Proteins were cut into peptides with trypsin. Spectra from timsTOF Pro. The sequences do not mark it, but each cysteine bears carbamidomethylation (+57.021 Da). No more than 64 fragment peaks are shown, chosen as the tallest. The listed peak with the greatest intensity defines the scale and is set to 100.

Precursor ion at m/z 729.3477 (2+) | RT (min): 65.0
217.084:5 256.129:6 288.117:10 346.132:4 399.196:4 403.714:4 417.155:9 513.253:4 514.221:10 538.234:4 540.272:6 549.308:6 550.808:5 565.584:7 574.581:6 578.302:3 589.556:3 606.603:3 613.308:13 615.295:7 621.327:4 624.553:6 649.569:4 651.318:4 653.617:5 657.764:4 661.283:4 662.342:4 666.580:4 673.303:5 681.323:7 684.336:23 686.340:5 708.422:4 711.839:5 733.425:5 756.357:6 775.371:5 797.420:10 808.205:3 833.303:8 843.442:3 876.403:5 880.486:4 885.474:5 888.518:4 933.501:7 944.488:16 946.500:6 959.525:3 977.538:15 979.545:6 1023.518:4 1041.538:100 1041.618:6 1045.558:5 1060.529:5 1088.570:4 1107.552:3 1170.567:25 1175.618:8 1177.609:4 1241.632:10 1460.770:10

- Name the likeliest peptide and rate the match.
  TDAEPFIATFAM(+15.99)K
Match confidence: 99%
Runners-up: nothing close

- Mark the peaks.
  b2 (217.084), b3 (288.117), b4 (417.155), b5 (514.221), y5 (613.308), y11++ (621.327), b6 (661.283), y6 (684.336), y7-CH4SO (733.425), b7-H2O (756.357), y7 (797.420), y8-CH4SO (880.486), y8 (944.488), y9-CH4SO (977.538), y9-H2O (1023.518), y9 (1041.538), y10 (1170.567), y11 (1241.632)

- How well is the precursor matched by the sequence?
  Against the calculated m/z of 729.3527, the error is -6.8 ppm.

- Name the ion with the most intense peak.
  The ion at m/z 1041.538 is y9, corresponding to the last 9 residues (PFIATFAMK), charge 1+.

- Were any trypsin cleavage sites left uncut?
  Zero.